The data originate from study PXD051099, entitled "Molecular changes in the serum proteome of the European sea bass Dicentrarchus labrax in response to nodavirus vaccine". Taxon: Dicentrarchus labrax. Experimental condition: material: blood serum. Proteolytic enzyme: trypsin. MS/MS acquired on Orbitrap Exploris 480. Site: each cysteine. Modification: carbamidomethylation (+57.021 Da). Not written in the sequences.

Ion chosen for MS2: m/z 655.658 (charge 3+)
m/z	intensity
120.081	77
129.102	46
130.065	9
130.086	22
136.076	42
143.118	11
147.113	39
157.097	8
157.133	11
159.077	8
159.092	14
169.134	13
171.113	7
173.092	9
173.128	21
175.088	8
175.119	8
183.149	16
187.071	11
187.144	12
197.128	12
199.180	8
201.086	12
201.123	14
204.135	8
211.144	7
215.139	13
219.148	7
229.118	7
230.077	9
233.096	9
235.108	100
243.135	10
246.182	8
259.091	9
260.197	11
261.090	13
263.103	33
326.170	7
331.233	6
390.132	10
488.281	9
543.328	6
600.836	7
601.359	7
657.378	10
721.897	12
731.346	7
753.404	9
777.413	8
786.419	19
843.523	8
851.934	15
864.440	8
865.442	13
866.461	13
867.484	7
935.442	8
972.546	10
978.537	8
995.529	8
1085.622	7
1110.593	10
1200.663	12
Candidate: DFMEEIDLENKINQVK
Probability: 99%
Mods: none
Molecular formula: C85H137N21O30S
Monoisotopic mass: 1963.9561 Da
Matched intensity: 58%
Cleavages seen: 11 of 15
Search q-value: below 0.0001
Protein: Apolipoprotein Ba (apoba, A0A8C4DSJ0)
Protein positions: 2085-2100
Precursor neutral mass: 1963.952 Da
Order not fixed by the main ion series: D1-F2, E9-K11, N13-Q14
Explained peaks: 147.113 y1 | 246.182 y2 | 488.281 y4 | 601.359 y5 | 972.546 y8 | 1085.622 y9 | 543.328 y9^2 | 1200.663 y10 | 600.836 y10^2 | 657.378 y11^2 | 721.897 y12^2 | 786.419 y13^2 | 851.934 y14^2 | 263.103 b2 | 129.102 y1-18 | 130.086 y1-17 | 777.413 y13-18^2 | 235.108 a2 | 201.123 ID-28 internal | 215.139 EI-28 internal | 229.118 ID internal | 233.096 ME-28 internal | 243.135 EI internal | 259.091 EE internal | 261.090 ME internal | 390.132 MEE internal | 120.081 immonium F